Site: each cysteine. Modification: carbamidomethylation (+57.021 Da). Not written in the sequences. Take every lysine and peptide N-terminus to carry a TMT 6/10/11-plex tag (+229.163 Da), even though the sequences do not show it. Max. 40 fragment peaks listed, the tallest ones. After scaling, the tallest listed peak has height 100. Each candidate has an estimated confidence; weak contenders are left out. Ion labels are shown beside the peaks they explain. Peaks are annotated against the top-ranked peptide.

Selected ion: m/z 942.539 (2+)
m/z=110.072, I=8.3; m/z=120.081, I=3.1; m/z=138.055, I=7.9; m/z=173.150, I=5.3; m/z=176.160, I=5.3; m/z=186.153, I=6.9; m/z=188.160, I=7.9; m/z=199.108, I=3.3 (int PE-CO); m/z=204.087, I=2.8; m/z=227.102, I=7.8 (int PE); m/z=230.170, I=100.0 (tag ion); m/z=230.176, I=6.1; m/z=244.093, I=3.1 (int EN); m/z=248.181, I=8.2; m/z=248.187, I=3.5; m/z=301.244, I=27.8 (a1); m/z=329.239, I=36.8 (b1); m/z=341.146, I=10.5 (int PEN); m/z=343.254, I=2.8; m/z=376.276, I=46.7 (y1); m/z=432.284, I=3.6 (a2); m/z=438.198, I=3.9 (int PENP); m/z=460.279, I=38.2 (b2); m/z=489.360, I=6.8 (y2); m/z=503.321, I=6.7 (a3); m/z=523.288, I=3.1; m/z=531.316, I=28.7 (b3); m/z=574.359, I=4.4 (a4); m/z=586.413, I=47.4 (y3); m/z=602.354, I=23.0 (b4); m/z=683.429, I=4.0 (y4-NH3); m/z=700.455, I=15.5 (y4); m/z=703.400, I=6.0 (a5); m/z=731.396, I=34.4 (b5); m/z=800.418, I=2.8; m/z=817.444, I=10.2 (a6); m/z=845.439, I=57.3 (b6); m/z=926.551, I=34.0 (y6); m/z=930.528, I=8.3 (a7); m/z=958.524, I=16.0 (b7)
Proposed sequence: VMAAENIPENPLK - firm
Modifications: only the fixed ones
Elemental formula: C78[13C]8H144N18[15N]2O24S
Monoisotopic mass: 1883.0592 Da
Matched intensity: 89%
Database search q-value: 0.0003
Organism: Homo sapiens
Order taken from the database: P8-E9

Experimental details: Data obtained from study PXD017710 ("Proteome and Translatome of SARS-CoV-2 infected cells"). organism=Homo sapiens. The sample: run type: fraction series; material: cells; fraction: 5. Protein digestion was performed with trypsin. Instrument: Q Exactive HF, HCD.